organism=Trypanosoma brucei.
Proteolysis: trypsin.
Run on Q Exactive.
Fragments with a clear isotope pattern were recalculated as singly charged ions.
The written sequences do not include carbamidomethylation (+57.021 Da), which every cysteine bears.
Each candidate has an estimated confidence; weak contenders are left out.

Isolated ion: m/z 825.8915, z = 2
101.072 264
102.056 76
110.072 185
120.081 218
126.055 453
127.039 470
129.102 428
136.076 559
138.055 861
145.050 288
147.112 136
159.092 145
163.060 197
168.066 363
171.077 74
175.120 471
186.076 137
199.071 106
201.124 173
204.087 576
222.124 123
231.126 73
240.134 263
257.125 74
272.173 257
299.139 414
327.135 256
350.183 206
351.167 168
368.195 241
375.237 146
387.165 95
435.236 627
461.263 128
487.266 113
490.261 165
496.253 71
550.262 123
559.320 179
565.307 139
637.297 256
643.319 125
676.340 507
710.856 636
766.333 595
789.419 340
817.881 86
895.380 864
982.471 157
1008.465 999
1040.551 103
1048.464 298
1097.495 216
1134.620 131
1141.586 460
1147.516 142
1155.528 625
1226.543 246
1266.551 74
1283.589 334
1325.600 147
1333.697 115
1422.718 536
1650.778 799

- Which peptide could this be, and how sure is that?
  1. [Gln->pyro-Glu]-QKQQFLEESDYPR (0.99)

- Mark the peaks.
  101.072 (Q immonium); 102.056 (E immonium); 120.081 (F immonium); 136.076 (Y immonium); 175.120 (y1); 222.124 (b2-18); 240.134 (b2); 272.173 (y2); 350.183 (b3-18); 351.167 (b3-17); 368.195 (b3); 435.236 (y3); 496.253 (b4); 550.262 (y4); 637.297 (y5); 643.319 (b5); 766.333 (y6); 895.380 (y7); 1008.465 (y8); 1155.528 (y9); 1266.551 (y10-17); 1283.589 (y10); 1650.778 (precursor)

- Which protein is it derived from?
  Aldehyde dehydrogenase (Tb06.5F5.780, Q583M9), residues 300 to 312.

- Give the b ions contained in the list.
  b2, b3, b4 and b5.

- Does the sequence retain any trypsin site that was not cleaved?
  1, on the C-terminal side of K2.

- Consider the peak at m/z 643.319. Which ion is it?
  It is b5 at m/z 643.319: the first 5 residues (QKQQF), charge 1+.